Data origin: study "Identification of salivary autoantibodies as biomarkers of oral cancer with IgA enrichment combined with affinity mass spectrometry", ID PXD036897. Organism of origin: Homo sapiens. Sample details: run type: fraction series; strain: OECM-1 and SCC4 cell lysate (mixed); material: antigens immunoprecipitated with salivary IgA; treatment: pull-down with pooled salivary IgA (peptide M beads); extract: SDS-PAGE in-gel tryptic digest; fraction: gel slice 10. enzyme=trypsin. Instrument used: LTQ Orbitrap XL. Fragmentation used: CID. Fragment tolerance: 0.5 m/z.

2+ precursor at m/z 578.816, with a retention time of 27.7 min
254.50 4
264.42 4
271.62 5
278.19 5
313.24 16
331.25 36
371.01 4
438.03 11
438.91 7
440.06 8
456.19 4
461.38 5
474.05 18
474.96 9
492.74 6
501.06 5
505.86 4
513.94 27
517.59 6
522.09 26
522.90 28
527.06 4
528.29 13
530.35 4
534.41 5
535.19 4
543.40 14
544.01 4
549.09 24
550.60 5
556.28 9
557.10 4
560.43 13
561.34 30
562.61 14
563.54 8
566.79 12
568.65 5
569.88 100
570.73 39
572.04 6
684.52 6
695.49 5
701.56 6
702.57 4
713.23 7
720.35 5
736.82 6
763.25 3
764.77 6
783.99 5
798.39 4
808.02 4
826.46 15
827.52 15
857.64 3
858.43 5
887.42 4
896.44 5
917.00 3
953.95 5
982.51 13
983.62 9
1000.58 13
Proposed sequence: IPAC[+71.0371]IAGERR
Confidence: likely
Not ruled out: -
Marked peaks: 569.88 precursor-H2O 2+, 331.25 y2, 474.05 y8 2+, 313.24 y2-H2O, 826.46 b8, 982.51 b9, 983.62 b9 iso1, 701.56 y6, 858.43 y7-NH3, 456.19 b4